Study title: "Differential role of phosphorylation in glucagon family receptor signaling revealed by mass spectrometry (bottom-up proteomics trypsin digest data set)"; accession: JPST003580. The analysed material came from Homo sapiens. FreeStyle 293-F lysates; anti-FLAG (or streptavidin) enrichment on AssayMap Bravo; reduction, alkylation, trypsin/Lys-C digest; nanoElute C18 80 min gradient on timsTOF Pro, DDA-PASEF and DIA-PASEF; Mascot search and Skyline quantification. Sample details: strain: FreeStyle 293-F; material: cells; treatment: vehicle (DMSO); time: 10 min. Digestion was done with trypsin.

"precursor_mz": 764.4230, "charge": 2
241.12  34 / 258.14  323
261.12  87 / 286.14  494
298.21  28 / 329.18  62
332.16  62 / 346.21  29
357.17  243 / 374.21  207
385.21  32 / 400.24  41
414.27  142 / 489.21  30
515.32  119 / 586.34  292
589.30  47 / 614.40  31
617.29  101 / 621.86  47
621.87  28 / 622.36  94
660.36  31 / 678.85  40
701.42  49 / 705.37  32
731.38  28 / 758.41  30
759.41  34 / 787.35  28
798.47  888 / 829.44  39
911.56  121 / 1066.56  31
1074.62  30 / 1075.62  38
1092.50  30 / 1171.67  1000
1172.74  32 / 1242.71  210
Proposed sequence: [Carbamidomethyl]-DLAPYLPSVTPGLK
Assignment confidence: likely, 70%
Measured neutral mass: 1526.831 Da
Ions assigned: y11 at 1171.67; y8 at 798.47; b2 at 286.14; a2 at 258.14; y11(2+) at 586.34; b3 at 357.17; y12 at 1242.71; int. PYL at 374.21; y4 at 414.27; y9 at 911.56; y5 at 515.32; b5 at 617.29; int. PY at 261.12; int. APY at 332.16; a3 at 329.18; y7 at 701.42; a5 at 589.30; y12(2+) at 621.86; y10 iso1 at 1075.62; int. PSVT at 385.21; y6 at 614.40; y10 at 1074.62